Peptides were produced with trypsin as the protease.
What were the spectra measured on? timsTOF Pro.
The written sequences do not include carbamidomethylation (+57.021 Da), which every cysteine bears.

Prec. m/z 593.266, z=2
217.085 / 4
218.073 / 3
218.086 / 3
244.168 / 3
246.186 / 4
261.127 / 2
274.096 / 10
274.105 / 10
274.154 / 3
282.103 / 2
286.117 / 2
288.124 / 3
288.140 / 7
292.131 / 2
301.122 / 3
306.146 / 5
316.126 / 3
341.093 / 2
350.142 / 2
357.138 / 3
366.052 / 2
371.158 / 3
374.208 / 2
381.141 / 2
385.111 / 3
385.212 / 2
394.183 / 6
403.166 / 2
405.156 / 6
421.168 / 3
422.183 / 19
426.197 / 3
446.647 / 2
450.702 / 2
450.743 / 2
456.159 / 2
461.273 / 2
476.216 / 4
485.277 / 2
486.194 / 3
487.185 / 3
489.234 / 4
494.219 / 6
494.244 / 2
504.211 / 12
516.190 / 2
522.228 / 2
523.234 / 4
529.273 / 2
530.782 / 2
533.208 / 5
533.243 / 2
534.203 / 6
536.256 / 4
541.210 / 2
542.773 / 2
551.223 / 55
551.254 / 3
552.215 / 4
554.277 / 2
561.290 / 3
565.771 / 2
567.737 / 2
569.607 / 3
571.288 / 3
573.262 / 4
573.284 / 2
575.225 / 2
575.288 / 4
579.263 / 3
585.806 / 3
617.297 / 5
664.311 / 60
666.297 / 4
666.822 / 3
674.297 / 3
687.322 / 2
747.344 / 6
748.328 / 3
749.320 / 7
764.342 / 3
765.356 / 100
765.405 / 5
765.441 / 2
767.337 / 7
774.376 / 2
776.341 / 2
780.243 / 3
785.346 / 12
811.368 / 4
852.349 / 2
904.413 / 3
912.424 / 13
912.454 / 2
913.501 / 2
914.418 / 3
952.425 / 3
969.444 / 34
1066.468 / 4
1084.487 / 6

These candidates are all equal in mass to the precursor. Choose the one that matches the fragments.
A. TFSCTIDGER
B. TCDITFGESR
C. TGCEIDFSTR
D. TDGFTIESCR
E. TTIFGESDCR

Answer: D

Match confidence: 99%
Fragment matches: 765.356 (y6+), 664.311 (y5+), 551.223 (y4+), 969.444 (y8+), 422.183 (y3+), 912.424 (y7+), 504.211 (b5-H2O+), 274.105 (b3+), 747.344 (y6-H2O+), 405.156 (y3-NH3+), 1084.487 (y9+), 534.203 (y4-NH3+), 533.208 (y4-H2O+), 306.146 (int. GFT), 617.297 (b6-H2O+), 217.085 (b2+), 1066.468 (y9-H2O+), 476.216 (y8-H2O++), 952.425 (y8-NH3+), 421.168 (b4+), 748.328 (y6-NH3+), 764.342 (b7+), 522.228 (b5+), 403.166 (b4-H2O+)